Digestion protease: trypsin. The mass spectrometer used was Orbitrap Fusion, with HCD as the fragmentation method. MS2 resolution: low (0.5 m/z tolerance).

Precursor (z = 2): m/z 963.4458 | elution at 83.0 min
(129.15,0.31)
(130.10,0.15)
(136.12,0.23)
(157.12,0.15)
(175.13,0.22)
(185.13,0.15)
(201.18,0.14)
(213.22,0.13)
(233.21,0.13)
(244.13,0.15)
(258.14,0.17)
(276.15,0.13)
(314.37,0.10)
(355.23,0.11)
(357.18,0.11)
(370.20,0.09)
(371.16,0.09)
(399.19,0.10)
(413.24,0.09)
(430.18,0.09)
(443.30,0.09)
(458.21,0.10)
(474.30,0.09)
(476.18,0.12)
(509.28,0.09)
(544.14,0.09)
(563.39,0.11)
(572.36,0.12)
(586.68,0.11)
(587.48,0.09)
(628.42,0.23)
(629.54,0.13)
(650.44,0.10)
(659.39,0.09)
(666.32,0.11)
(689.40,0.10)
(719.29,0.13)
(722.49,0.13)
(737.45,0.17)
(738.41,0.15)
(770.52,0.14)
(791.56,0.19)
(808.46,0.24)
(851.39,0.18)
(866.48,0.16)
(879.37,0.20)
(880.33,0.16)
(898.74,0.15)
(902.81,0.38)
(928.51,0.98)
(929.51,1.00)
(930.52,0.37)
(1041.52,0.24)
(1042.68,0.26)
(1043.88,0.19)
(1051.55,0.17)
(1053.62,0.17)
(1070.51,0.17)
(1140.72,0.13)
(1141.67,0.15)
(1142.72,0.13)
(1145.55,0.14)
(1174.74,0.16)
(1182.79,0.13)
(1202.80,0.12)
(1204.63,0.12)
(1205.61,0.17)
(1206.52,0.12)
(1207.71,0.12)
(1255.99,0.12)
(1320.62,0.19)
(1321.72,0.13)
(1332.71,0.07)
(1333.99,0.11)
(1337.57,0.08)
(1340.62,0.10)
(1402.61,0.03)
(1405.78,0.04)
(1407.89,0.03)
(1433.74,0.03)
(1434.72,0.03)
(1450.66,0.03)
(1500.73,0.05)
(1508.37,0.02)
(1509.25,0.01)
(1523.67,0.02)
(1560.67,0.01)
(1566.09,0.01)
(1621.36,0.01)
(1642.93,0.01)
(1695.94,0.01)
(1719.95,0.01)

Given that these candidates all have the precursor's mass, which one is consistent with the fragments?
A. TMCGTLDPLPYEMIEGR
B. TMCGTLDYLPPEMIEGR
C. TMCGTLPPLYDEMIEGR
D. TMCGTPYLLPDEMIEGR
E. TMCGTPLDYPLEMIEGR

B, i.e. TMCGTLDYLPPEMIEGR.

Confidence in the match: highly likely, 95%
Interpreted peaks:
928.51 y8
1041.52 y9
136.12 immonium Y
175.13 y1
157.12 y1-H2O
722.49 b7
233.21 b2
1204.63 y10
476.18 b5-H2O
474.30 y4